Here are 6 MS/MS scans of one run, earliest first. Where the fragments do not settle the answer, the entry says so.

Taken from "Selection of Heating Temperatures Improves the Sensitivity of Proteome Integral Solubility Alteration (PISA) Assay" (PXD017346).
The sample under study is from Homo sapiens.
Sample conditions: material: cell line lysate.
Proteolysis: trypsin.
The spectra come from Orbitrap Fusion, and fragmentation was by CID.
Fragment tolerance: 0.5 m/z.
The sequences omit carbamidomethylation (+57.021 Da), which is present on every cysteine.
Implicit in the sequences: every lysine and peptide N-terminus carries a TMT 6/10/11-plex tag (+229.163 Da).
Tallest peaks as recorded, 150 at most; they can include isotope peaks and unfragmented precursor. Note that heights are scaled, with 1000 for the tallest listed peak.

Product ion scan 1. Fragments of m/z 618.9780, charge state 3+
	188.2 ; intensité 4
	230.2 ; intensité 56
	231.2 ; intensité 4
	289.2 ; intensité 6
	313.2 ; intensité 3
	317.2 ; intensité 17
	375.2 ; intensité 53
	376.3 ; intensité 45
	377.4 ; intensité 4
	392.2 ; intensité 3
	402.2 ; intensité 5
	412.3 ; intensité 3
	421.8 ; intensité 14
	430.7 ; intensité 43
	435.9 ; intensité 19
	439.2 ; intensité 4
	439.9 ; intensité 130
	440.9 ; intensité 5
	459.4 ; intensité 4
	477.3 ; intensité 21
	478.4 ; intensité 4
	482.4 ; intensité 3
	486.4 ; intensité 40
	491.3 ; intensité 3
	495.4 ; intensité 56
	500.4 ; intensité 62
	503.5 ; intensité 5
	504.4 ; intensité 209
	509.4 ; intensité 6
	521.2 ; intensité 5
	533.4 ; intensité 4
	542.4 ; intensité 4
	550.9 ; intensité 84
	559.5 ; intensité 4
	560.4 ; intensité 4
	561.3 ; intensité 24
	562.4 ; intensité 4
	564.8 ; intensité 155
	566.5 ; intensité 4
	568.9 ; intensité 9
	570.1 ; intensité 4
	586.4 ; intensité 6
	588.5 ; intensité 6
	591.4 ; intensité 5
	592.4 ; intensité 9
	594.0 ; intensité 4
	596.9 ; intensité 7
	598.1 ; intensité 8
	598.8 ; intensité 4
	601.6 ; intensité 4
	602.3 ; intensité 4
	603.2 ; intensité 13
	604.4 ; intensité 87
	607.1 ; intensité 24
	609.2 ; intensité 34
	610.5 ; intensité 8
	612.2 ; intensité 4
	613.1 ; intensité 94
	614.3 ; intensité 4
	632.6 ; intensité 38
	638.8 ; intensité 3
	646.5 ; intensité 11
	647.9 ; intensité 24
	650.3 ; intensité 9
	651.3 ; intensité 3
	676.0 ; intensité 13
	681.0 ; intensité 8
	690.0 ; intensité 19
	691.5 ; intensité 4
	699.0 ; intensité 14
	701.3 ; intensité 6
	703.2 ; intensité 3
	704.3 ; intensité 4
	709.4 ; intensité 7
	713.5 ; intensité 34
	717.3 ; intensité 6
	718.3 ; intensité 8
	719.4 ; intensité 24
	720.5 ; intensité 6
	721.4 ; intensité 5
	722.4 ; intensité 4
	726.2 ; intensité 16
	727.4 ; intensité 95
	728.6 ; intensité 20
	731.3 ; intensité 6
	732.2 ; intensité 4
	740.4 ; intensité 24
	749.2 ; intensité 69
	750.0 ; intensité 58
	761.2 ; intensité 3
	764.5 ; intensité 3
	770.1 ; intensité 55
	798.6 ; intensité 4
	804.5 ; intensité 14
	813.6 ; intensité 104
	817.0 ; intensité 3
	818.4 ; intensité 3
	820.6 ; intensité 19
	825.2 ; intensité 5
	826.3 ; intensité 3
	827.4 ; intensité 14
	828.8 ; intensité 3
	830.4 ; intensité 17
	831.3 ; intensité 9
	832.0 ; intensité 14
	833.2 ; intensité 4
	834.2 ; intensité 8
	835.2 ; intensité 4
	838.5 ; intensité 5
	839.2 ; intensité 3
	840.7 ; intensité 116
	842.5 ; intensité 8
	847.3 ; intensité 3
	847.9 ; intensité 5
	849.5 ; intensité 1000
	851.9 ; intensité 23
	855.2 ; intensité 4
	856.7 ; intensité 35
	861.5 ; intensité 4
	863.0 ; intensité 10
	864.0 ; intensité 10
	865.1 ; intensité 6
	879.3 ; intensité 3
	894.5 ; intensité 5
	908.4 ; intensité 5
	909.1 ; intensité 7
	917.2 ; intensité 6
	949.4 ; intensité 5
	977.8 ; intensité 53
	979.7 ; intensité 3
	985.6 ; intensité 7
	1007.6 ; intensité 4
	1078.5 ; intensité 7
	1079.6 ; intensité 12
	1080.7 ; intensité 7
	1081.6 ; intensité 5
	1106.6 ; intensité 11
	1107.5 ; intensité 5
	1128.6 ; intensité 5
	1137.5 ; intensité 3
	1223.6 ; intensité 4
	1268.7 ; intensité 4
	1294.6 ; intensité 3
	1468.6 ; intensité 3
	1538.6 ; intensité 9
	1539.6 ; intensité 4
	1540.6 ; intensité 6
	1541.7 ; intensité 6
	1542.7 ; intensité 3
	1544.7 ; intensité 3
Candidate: no confident match

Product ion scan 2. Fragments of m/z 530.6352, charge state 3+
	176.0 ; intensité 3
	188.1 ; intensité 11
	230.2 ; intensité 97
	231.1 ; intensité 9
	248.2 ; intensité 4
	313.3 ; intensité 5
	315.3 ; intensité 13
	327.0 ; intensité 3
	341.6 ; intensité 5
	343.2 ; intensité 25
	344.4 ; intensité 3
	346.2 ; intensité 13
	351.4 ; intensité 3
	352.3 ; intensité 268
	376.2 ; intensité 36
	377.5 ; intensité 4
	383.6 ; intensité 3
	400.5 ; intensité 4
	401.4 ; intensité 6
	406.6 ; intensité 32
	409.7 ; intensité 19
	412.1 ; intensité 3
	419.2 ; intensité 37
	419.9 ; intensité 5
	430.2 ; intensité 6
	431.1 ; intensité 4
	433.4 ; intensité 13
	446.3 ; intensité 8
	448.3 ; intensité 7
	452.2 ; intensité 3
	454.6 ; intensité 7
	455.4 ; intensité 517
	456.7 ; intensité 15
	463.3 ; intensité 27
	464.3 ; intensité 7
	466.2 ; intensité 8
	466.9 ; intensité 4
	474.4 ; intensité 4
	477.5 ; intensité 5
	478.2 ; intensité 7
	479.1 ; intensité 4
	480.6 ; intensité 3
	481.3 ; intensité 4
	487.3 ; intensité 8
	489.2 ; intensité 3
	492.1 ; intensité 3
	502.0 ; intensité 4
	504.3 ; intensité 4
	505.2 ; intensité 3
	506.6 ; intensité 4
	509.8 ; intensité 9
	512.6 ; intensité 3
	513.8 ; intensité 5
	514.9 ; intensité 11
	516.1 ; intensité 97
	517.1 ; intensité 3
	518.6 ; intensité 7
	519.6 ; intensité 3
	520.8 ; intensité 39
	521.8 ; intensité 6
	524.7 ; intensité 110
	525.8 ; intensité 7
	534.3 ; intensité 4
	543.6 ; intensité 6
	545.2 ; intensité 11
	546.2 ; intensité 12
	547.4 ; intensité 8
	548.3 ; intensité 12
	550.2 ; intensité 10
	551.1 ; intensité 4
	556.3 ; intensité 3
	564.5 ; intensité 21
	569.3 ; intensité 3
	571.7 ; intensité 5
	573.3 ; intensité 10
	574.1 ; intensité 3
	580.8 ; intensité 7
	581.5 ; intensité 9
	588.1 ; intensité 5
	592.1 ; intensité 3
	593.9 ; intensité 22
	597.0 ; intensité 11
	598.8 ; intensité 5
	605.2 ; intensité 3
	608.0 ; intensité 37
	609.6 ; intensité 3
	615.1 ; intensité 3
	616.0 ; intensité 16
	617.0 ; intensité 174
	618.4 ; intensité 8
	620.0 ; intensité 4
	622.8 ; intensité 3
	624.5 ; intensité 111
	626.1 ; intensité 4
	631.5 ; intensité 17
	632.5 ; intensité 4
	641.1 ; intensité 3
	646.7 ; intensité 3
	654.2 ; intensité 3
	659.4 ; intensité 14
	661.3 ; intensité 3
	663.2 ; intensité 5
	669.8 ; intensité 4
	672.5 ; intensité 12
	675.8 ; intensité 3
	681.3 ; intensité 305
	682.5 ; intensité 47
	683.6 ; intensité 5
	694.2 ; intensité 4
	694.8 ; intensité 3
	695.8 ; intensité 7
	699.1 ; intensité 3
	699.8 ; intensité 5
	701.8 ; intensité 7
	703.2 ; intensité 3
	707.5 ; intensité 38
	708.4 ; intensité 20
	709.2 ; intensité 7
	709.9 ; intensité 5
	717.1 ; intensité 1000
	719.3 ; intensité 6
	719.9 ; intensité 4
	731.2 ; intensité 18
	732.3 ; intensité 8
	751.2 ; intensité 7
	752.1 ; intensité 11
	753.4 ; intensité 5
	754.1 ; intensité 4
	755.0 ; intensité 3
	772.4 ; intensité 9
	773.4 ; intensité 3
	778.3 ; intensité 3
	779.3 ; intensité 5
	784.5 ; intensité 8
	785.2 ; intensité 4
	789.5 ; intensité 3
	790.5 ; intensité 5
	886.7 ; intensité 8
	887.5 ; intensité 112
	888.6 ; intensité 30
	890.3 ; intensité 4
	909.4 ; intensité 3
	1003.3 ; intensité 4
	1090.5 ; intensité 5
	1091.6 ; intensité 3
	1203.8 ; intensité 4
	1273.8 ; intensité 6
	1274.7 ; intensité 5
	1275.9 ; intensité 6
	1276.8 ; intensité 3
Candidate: ISTQLDFASK with a sodium ion in place of a proton (+21.982 Da) (unlocalised), 0.90
Peak assignments: 343.2 (b1), 376.2 (y1), 455.4 (b6(2+)), 463.3 (y2), 464.3 (y2 13C), 516.1 (y3-18), 517.1 (y3-18 13C), 524.7 (prec-18(3+)), 564.5 (b8(2+)), 608.0 (b9(2+)), 624.5 (y9(2+)), 681.3 (y4)

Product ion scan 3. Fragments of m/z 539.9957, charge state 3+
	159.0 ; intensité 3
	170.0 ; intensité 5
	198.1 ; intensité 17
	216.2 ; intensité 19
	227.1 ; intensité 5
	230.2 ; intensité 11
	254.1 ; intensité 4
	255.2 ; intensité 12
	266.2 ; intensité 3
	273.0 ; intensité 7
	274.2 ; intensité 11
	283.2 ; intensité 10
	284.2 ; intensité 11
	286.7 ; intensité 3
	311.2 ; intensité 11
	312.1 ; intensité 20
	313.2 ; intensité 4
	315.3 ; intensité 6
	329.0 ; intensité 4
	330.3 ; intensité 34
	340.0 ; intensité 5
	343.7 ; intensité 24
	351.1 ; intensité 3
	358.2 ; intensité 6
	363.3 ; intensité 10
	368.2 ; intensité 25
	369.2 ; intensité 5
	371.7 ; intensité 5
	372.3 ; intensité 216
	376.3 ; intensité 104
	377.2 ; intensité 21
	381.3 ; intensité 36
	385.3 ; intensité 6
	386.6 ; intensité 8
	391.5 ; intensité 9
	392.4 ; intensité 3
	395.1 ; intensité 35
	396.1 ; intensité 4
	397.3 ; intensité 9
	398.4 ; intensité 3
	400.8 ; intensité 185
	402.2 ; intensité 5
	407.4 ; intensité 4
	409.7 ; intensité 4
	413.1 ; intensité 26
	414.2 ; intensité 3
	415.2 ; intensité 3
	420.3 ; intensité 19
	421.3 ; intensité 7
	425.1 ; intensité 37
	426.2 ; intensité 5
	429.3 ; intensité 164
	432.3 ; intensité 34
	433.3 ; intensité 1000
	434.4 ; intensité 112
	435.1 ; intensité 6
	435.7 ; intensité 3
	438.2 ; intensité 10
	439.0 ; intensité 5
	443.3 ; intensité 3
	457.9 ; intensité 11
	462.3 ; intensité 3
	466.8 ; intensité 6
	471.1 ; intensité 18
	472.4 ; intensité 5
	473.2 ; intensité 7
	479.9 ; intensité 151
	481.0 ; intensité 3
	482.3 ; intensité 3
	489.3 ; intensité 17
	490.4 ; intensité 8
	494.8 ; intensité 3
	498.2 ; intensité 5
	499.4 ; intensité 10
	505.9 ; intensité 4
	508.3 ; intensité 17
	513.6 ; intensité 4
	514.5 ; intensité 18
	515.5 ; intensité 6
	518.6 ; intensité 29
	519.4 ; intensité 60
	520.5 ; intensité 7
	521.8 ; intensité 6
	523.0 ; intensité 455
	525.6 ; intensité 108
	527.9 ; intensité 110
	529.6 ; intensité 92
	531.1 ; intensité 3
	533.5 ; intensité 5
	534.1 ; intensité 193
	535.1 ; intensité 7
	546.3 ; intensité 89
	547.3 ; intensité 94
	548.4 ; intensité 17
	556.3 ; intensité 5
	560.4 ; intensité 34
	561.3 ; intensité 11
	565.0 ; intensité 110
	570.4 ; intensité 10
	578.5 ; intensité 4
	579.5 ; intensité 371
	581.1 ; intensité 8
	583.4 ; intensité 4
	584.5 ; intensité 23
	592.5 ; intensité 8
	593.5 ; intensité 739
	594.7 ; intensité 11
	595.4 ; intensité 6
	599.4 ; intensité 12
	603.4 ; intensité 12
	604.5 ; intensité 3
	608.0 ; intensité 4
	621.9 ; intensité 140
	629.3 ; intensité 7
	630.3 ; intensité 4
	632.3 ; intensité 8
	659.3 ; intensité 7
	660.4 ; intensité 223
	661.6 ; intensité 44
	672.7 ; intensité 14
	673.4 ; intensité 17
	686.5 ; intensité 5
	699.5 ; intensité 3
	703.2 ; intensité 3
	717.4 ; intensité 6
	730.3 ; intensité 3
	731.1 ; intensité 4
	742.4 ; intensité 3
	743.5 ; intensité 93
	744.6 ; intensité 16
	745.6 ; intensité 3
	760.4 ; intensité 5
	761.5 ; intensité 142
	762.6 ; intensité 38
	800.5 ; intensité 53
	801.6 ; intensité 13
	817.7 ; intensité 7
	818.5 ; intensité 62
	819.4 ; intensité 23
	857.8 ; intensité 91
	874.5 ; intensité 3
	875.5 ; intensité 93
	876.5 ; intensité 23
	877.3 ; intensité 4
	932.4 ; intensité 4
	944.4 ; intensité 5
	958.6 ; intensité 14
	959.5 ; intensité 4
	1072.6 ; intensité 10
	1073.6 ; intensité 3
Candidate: not identified

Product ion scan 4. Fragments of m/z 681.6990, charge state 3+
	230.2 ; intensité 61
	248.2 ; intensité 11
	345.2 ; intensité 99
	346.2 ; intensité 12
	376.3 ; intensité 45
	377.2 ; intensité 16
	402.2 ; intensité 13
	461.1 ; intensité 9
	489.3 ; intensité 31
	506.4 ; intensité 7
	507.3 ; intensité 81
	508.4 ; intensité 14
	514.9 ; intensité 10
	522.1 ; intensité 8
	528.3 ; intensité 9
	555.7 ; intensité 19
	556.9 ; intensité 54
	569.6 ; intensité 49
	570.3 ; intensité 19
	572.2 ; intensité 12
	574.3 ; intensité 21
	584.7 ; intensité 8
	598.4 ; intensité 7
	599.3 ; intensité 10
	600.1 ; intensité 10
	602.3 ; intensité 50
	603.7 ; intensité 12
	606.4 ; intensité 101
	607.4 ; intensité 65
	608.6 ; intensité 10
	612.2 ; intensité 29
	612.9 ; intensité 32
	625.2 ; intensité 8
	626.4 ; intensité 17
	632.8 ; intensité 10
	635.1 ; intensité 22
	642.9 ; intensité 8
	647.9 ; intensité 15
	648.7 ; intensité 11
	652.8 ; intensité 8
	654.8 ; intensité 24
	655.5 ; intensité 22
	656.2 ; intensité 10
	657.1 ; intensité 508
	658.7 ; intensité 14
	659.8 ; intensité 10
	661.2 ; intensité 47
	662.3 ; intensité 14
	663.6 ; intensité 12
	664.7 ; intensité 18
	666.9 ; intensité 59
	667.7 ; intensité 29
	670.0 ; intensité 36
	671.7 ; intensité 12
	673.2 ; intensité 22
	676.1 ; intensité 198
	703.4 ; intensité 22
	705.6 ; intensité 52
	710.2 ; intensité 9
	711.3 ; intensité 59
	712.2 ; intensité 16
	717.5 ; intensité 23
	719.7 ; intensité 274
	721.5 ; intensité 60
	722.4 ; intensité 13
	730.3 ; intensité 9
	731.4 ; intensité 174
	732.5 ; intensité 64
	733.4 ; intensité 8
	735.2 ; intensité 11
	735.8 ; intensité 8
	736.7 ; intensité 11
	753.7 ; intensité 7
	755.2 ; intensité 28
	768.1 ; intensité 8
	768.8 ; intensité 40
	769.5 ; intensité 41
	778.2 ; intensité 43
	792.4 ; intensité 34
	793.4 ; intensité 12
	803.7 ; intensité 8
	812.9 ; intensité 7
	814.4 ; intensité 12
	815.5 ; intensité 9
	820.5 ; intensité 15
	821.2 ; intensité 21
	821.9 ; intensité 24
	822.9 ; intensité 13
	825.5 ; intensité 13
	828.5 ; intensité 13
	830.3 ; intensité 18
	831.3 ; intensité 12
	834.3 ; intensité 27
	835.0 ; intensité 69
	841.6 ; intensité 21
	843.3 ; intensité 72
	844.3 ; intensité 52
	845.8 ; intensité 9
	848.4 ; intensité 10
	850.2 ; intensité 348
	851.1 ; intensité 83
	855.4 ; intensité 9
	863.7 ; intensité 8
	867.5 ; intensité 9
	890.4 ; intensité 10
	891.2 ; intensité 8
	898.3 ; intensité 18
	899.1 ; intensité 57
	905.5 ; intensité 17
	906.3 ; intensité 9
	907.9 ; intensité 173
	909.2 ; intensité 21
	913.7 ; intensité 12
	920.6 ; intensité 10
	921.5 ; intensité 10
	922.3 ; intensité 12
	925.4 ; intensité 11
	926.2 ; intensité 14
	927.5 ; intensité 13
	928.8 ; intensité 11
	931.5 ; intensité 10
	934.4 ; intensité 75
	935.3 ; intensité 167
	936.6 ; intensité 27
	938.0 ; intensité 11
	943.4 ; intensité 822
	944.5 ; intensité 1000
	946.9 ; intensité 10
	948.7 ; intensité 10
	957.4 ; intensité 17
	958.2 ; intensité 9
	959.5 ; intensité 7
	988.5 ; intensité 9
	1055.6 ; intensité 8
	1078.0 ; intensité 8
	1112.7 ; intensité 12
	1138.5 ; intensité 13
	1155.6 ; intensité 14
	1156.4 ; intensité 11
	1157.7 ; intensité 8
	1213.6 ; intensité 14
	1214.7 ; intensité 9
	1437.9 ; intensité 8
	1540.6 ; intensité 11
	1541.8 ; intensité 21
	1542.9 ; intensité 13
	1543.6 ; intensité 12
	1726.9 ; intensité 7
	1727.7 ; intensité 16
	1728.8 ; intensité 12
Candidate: DGSLEVTGQLGEVMK + a sodium ion in place of a proton (+21.982 Da) (site open), 0.90
Peak assignments: 345.2 (b1), 376.3 (y1), 377.2 (y1 13C), 507.3 (y2), 508.4 (y2 13C), 556.9 (y8(2+)), 602.3 (b4), 606.4 (y3), 635.1 (b11-18(2+)), 657.1 (y10(2+)), 676.1 (prec-18(3+)), 703.4 (a5), 719.7 (b12(2+)), 721.5 (y11(2+)), 731.4 (b5), 732.5 (b5 13C), 778.2 (y12(2+)), 850.2 (y14(2+))

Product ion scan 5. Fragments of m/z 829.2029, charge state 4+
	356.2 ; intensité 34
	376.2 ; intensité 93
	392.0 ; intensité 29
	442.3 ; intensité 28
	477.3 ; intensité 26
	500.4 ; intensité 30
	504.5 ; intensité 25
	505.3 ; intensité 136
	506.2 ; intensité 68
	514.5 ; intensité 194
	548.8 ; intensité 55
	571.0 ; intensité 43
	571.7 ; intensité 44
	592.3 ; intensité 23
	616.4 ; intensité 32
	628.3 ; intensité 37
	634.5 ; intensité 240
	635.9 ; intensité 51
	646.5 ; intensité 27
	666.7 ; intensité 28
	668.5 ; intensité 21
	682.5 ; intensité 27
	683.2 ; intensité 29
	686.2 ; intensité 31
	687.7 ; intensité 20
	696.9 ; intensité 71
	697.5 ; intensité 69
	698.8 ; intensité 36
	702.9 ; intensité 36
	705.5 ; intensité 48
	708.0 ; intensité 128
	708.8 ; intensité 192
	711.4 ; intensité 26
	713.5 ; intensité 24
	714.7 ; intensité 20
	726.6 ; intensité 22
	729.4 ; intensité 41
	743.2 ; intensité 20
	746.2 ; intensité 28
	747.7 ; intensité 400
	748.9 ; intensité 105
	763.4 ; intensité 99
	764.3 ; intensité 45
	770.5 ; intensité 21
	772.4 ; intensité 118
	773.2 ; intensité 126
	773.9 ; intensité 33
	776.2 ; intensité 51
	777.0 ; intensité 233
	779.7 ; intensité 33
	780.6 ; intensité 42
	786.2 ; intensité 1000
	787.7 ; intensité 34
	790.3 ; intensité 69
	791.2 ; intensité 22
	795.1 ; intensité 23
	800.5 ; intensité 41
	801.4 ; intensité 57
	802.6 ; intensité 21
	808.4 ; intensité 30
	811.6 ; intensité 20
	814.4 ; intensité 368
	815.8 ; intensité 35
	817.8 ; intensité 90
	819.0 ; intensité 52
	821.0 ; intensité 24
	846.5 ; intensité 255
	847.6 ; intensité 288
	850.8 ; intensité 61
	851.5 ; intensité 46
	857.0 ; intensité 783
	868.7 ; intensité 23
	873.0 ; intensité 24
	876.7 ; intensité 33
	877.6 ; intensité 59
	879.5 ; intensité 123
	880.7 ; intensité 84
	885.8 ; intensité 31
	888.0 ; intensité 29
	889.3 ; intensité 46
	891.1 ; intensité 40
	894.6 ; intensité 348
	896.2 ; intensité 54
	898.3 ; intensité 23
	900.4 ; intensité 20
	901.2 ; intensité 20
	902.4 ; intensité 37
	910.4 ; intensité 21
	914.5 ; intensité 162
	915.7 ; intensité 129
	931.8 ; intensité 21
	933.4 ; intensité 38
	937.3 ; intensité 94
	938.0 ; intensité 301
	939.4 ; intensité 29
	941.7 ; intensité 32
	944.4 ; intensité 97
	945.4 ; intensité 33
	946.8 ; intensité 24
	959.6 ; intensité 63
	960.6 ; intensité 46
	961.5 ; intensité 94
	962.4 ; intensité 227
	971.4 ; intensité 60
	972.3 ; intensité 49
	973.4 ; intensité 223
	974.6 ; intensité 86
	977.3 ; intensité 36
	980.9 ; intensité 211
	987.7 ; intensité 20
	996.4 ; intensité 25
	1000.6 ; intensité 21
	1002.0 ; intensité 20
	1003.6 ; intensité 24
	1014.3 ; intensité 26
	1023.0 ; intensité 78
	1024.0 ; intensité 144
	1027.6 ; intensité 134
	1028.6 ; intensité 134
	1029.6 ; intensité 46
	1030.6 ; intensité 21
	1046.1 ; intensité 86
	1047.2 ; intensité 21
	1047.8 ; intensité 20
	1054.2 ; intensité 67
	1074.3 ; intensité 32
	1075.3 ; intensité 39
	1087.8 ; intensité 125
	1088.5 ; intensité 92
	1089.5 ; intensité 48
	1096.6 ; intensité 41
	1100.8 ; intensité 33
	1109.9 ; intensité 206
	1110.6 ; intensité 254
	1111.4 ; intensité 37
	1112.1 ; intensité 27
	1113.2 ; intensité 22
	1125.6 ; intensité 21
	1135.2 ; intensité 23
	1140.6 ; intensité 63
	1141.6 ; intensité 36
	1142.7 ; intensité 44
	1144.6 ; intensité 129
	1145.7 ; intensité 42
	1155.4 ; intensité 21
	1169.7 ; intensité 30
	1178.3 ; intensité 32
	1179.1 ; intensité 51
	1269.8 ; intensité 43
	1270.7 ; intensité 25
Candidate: VLGETANILETGETLEPAGAHLVLEEK, carrying a sodium ion in place of a proton (+21.982 Da) at an undetermined site, 0.90
Peak assignments: 376.2 (y1), 442.3 (b2), 505.3 (y2), 628.3 (b4), 747.7 (y4), 772.4 (a6), 800.5 (b6), 817.8 (y13(2+)), 846.5 (y5), 914.5 (b7), 944.4 (y15(2+)), 959.6 (y6), 960.6 (y6 13C), 961.5 (b16(2+)), 1027.6 (b8), 1087.8 (y18(2+)), 1096.6 (y7), 1109.9 (b20(2+)), 1140.6 (b9), 1141.6 (b9 13C)

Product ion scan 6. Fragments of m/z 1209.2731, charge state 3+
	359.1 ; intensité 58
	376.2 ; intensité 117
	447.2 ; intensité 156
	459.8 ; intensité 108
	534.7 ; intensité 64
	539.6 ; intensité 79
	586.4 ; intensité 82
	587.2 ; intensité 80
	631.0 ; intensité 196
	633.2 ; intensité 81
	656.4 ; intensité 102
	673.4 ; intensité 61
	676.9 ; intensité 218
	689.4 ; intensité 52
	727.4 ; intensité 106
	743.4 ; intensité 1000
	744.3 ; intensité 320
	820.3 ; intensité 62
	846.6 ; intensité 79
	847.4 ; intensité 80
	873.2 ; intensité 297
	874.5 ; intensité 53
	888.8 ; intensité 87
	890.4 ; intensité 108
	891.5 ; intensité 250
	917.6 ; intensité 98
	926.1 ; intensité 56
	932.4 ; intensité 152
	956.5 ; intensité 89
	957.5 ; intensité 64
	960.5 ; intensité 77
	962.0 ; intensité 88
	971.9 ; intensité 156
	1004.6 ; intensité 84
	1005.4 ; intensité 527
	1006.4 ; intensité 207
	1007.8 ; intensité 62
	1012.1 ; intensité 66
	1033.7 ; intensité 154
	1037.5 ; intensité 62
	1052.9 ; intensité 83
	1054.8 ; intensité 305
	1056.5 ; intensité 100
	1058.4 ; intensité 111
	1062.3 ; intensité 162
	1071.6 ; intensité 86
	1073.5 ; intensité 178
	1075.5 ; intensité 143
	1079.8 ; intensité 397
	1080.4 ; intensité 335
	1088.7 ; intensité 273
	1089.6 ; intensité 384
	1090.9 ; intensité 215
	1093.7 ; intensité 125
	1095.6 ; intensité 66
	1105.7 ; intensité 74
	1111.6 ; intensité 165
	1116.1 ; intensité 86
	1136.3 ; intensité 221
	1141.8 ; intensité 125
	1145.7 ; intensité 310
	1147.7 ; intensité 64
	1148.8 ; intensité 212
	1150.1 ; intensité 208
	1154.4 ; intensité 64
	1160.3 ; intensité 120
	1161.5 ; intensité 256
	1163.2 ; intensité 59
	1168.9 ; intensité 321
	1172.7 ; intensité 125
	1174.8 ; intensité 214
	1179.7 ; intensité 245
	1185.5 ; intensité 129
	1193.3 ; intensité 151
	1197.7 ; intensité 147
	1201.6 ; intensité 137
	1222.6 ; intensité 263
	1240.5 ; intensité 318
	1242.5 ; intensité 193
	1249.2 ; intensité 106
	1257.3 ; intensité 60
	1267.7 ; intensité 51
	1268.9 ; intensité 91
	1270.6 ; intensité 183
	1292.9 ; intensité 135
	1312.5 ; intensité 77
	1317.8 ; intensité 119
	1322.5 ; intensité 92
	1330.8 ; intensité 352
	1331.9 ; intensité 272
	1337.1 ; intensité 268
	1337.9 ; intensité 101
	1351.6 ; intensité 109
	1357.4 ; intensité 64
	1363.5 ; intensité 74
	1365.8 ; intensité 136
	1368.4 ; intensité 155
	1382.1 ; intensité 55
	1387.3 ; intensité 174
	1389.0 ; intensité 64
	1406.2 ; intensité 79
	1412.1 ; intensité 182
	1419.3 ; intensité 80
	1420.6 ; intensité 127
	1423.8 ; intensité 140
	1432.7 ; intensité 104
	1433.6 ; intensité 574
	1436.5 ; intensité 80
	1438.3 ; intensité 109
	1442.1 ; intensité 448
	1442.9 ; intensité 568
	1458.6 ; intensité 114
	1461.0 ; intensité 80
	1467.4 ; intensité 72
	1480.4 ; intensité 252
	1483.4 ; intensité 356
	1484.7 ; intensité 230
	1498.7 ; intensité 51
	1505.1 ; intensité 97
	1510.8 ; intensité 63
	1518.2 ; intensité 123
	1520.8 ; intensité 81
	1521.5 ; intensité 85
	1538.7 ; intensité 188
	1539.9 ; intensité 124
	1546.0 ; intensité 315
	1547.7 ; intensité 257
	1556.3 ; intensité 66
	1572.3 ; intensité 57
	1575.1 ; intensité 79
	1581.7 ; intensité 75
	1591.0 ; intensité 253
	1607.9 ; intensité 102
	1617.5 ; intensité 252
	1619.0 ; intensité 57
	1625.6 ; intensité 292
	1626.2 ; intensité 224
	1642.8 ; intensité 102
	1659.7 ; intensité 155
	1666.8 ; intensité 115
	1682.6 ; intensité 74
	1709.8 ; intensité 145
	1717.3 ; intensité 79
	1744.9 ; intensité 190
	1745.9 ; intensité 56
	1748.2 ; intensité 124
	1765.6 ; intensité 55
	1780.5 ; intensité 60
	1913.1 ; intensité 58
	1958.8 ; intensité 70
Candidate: ALESSEELLETANQTLQAMDSEDFPQAAK as its M+1 isotope, 0.90
Modified residues: only the fixed ones
Formula: C149[13C]8H252N36[15N]2O57S
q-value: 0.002
Order taken from the database: A1-E6, E7-L8, T11-A12, N13-Q14, T15-L16, M19-D23, P25-A27
Peak assignments: 376.2 (y1), 447.2 (y2), 743.4 (y5), 744.3 (y5 13C), 846.6 (b6), 873.2 (b14(2+)), 890.4 (y14(2+) or y6), 1005.4 (y16(2+) or y7), 1062.3 (y17(2+)), 1079.8 (b18(2+)), 1088.7 (b8), 1136.3 (b19-18(2+)), 1201.6 (b9), 1330.8 (b10), 1331.9 (b10 13C), 1368.4 (b23(2+)), 1442.1 (b24(2+)), 1520.8 (y12-18), 1538.7 (y12), 1625.6 (b28(2+)), 1666.8 (y13), 1744.9 (b14), 1745.9 (b14 13C)